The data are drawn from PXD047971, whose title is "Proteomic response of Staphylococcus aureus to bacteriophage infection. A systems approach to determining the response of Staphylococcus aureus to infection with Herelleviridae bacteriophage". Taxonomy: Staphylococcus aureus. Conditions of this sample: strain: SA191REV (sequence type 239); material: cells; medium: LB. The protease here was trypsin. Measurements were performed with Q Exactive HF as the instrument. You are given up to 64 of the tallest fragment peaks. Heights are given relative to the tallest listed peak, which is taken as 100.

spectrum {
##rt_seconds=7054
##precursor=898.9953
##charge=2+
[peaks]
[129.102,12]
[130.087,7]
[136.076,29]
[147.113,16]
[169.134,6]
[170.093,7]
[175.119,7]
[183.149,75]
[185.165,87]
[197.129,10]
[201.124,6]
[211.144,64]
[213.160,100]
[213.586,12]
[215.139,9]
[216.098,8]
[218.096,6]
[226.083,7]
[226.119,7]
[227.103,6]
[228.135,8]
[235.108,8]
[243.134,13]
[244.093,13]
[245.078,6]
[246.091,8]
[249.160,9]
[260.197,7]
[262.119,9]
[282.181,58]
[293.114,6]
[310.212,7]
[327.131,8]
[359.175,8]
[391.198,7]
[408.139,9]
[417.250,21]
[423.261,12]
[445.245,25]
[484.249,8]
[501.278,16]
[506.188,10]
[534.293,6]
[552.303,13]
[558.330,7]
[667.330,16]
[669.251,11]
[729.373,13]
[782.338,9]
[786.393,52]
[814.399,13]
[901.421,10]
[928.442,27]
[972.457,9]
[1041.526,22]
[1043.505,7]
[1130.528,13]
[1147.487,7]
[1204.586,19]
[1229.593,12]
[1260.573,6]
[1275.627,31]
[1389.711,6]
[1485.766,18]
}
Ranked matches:
- VLVPLAYINFDEYIK, 99%
Modifications: none
Mass error: +0.0 ppm
Explained intensity: 52%
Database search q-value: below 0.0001
Neutral mass: 1795.976 Da
Assigned peaks: {"213.160": "b2", "185.165": "a2", "282.181": "int PLA", "1275.627": "y10", "136.076": "Imm-Y", "928.442": "y7", "445.245": "int PLAY", "1041.526": "y8", "1204.586": "y9", "1485.766": "y12", "147.113": "y1", "667.330": "y5", "814.399": "y6", "552.303": "y4", "129.102": "y1-18", "423.261": "y3", "506.188": "int NFDE", "408.139": "int DEY", "260.197": "y2", "391.198": "int YIN", "310.212": "int LVP", "558.330": "int PLAYI", "130.087": "y1-17", "534.293": "y4-18"}